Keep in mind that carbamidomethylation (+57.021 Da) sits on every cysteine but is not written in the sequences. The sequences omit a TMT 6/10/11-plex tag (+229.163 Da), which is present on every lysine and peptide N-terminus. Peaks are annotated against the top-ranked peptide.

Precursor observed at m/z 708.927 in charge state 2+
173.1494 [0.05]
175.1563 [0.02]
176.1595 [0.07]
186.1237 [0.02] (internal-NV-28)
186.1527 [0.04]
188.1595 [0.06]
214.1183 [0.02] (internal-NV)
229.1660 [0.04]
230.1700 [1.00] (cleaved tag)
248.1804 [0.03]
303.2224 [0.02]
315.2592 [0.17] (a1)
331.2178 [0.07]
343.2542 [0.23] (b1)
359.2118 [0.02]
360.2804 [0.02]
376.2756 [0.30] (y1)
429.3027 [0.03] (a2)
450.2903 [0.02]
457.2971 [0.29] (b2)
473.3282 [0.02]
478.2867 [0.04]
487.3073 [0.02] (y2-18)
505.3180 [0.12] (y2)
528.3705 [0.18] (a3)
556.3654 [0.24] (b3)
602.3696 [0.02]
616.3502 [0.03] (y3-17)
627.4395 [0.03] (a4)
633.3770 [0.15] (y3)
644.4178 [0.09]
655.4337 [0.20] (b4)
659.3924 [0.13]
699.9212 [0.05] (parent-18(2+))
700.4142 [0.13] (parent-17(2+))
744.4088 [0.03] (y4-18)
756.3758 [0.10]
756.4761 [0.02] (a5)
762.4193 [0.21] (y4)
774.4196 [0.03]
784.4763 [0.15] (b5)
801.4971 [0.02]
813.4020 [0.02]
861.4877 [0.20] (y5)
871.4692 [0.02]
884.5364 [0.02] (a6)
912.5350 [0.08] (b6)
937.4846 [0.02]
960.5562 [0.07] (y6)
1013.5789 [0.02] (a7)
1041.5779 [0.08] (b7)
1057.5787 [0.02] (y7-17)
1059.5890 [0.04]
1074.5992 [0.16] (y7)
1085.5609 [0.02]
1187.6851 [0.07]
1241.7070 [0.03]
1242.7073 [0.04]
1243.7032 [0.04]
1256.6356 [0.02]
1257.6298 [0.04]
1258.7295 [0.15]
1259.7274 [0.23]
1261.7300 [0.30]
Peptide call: LNVVEQEK, 99%
Mods: only the fixed ones
Molecular formula: C57[13C]8H111N13[15N]2O19
Calculated mass: 1415.8390 Da
Share of listed intensity explained: 69%
Neutral mass: 1415.839 Da
Order not fixed by the main ion series: none

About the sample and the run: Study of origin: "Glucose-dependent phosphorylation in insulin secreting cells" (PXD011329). The sample was prepared from Rattus norvegicus. The sample: strain: INS-1E; material: cell lysate; medium: Krebs-Ringer bicarbonate HEPES buffer; multiplexed conditions: high glucose 16.7 mM and low glucose 2.5 mM at 5, 30 and 60 min. Enzyme used for proteolysis: trypsin. The mass spectrometer used for acquisition was LTQ Orbitrap Elite.